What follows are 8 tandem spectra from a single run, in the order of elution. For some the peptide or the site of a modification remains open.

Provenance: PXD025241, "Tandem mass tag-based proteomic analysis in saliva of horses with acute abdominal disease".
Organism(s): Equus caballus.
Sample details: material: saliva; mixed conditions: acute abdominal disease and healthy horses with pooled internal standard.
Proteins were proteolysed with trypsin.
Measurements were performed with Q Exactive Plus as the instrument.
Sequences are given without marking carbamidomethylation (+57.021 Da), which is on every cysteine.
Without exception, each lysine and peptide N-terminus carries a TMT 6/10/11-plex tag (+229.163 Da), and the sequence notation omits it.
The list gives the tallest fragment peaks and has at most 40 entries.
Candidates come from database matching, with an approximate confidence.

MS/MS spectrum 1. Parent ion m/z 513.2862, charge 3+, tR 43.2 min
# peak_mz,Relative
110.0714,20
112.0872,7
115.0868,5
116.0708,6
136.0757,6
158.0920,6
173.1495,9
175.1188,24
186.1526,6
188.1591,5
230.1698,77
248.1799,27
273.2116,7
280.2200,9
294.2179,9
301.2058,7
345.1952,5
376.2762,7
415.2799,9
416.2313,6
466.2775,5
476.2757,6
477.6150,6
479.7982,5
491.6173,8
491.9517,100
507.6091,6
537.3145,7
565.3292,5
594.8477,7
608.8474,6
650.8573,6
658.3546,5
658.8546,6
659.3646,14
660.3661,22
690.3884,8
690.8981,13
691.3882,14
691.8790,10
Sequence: KIEENGSM(+15.99)R
Chance of being right: 0.80
Other candidates: another sequence or form [0.20]
Annotation: 491.9517 = precursor-CH4SO+++ | 230.1698 = tag ion | 175.1188 = y1 | 415.2799 = b3++ | 294.2179 = b1++ | 112.0872 = imm R-NH3 | 507.6091 = precursor-NH3+++ | 158.0920 = y1-NH3 | 608.8474 = b7++ | 565.3292 = b6++ | 479.7982 = b4++

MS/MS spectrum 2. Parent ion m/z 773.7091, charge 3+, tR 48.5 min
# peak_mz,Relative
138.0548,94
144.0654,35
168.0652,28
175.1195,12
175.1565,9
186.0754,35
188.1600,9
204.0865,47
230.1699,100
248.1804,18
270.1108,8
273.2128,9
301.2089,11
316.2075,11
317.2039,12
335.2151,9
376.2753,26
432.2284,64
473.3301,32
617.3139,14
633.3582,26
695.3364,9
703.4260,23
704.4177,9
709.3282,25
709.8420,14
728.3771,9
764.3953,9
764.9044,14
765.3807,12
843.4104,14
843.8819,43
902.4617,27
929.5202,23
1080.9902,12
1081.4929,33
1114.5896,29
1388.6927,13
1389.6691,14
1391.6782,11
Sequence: EETRPGCGATEPGDCPK
Chance of being right: 0.85
Other candidates: another sequence or form [0.15]
Mods: only the fixed ones | Monoisotopic mass: 2318.1037 Da | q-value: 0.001 | Source protein: Fc gamma binding protein (FCGBP, A0A3Q2I7S8) | Residues: 737-753 | Order taken from the database: E1-E11, P12-D14
Annotation: 230.1699 = tag ion | 843.8819 = b14++ | 473.3301 = y2 | 902.4617 = y6 | 633.3582 = y3 | 376.2753 = y1 | 709.3282 = b11++ | 728.3771 = b4-NH3

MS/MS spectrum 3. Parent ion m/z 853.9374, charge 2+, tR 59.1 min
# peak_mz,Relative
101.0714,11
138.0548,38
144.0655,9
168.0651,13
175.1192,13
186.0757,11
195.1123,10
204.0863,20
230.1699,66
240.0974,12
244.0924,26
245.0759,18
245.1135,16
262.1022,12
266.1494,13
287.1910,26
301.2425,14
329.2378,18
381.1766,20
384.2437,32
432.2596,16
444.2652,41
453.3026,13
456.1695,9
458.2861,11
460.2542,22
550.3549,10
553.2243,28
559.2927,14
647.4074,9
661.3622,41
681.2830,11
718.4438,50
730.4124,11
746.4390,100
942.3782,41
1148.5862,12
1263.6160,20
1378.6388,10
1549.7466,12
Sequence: VN(+0.98)DAVTTDGVQTTR
Chance of being right: 0.50
Other candidates: another sequence or form [0.50]
Annotation: 230.1699 = tag ion | 661.3622 = y6 | 444.2652 = b2 | 1263.6160 = y12 | 329.2378 = b1 | 301.2425 = a1 | 559.2927 = b3 | 175.1192 = y1 | 1148.5862 = y11 | 101.0714 = imm Q | 1378.6388 = y13

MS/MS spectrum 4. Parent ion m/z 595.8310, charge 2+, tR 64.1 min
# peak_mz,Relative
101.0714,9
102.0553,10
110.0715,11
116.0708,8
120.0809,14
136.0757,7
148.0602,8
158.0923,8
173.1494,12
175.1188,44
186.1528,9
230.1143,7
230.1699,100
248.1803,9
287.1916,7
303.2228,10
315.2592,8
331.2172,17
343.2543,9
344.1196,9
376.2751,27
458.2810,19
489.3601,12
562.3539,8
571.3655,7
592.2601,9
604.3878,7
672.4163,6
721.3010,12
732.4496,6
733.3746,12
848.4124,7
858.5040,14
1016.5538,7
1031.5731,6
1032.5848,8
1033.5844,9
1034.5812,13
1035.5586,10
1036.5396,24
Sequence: IDLTQTDR
Chance of being right: 0.99
Mods: only the fixed ones | Monoisotopic mass: 1189.6506 Da | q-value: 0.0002 | Order taken from the database: Q5-D7
Annotation: 230.1699 = tag ion | 175.1188 = y1 | 458.2810 = b2 | 101.0714 = imm Q | 343.2543 = b1 | 158.0923 = y1-NH3 | 315.2592 = a1 | 1016.5538 = b7 | 571.3655 = b3 | 848.4124 = y7 | 672.4163 = b4

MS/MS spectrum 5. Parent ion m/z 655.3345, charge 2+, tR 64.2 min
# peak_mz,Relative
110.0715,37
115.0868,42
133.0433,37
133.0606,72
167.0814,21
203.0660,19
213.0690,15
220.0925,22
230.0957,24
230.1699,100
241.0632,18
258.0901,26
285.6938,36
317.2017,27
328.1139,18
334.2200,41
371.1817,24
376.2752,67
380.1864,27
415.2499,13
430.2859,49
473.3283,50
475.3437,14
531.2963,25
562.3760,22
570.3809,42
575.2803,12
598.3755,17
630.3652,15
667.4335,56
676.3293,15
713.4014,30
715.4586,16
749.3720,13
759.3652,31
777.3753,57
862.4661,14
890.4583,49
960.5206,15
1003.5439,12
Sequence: GQCTTLISSN
Chance of being right: 0.99
Mods: only the fixed ones | Monoisotopic mass: 1308.6547 Da | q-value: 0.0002 | Source protein: Polymeric immunoglobulin receptor (PIGR, A0A9L0T780) | Residues: 162-171 | Order taken from the database: G1-Q2
Annotation: 230.1699 = tag ion | 133.0606 = y1 | 777.3753 = b5 | 890.4583 = b6 | 133.0433 = imm C(cam) | 759.3652 = b5-H2O | 220.0925 = y2 | 203.0660 = y2-NH3 | 676.3293 = b4 | 862.4661 = a6 | 415.2499 = b2 | 1003.5439 = b7 | 575.2803 = b3

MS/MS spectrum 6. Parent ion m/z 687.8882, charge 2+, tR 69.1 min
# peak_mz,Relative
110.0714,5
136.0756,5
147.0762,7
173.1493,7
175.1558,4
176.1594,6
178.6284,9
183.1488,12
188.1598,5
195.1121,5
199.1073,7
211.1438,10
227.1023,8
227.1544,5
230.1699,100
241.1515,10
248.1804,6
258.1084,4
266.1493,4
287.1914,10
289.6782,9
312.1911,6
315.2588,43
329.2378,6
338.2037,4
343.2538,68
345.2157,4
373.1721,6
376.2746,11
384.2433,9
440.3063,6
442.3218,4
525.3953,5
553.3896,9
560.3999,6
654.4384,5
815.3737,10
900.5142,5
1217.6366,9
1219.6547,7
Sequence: unknown

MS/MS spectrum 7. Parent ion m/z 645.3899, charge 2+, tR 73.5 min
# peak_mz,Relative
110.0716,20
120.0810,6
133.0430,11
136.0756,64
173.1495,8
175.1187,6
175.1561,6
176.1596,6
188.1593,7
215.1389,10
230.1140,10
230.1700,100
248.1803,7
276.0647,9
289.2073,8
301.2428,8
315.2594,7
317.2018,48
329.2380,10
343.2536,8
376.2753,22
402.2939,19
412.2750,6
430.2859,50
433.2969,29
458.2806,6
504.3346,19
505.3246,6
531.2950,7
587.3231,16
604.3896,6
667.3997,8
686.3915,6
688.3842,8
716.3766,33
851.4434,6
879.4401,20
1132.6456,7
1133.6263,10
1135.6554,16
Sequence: LEDVVEK
Chance of being right: 0.55
Other candidates: another sequence or form [0.45]
Annotation: 230.1700 = tag ion | 376.2753 = y1 | 587.3231 = b3 | 343.2536 = b1 | 315.2594 = a1 | 686.3915 = b4 | 604.3896 = y3

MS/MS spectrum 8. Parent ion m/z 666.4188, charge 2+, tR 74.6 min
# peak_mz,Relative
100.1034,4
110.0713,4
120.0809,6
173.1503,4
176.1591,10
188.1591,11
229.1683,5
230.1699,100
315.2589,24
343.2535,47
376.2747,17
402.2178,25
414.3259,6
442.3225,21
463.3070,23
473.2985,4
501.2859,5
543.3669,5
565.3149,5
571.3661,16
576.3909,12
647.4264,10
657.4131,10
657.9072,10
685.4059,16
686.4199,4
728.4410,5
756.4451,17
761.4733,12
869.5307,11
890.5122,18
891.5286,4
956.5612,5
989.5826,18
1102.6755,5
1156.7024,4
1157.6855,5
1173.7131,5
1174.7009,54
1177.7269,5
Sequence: LVENALSK
Chance of being right: 0.99
Mods: only the fixed ones | Monoisotopic mass: 1330.8226 Da | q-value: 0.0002 | Order taken from the database: none
Annotation: 230.1699 = tag ion | 343.2535 = b1 | 315.2589 = a1 | 463.3070 = y2 | 442.3225 = b2 | 890.5122 = y6 | 989.5826 = y7 | 376.2747 = y1 | 756.4451 = b5 | 571.3661 = b3 | 685.4059 = b4 | 576.3909 = y3 | 761.4733 = y5 | 869.5307 = b6 | 657.9072 = precursor-NH3++ | 657.4131 = precursor-H2O++ | 647.4264 = y4 | 414.3259 = a2 | 543.3669 = a3 | 956.5612 = b7